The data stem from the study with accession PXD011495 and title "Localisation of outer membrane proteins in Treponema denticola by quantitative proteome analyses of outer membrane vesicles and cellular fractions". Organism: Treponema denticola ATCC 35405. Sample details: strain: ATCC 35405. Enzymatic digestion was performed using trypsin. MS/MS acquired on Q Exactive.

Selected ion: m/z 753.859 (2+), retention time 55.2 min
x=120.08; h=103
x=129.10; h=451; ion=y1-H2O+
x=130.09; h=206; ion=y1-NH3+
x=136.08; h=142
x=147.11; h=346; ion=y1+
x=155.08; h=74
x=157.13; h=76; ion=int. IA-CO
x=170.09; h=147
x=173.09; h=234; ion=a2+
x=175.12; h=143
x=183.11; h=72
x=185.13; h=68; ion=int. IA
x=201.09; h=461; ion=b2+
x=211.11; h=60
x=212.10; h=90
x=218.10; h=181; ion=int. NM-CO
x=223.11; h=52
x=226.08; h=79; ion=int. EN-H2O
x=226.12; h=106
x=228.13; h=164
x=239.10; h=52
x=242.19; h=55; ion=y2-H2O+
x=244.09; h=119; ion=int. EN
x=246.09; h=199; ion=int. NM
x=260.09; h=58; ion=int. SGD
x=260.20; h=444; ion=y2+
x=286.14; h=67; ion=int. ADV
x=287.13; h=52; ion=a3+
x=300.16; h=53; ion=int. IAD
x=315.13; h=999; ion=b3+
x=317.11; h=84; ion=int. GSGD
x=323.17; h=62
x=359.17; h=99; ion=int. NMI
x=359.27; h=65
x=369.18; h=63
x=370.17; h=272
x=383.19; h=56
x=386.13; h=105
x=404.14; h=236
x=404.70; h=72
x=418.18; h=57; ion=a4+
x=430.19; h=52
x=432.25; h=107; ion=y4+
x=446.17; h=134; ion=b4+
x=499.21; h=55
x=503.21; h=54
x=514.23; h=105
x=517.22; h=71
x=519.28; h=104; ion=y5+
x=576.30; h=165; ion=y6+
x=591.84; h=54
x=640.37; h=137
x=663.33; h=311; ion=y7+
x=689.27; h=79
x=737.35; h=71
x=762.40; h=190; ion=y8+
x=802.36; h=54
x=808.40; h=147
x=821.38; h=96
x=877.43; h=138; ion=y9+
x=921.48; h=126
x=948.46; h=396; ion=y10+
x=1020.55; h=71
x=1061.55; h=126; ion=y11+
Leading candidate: AENMIADVSGSGDIK
Match confidence: confident
Molecular formula: C61H103N17O25S; Theoretical neutral mass: 1505.7032 Da; Intensity explained: 65%; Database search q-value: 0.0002; Protein: Putative auto-transporter adhesin head GIN domain-containing protein (TDE_0902, Q73P97); Taxon: Treponema denticola; Neutral mass: 1505.703 Da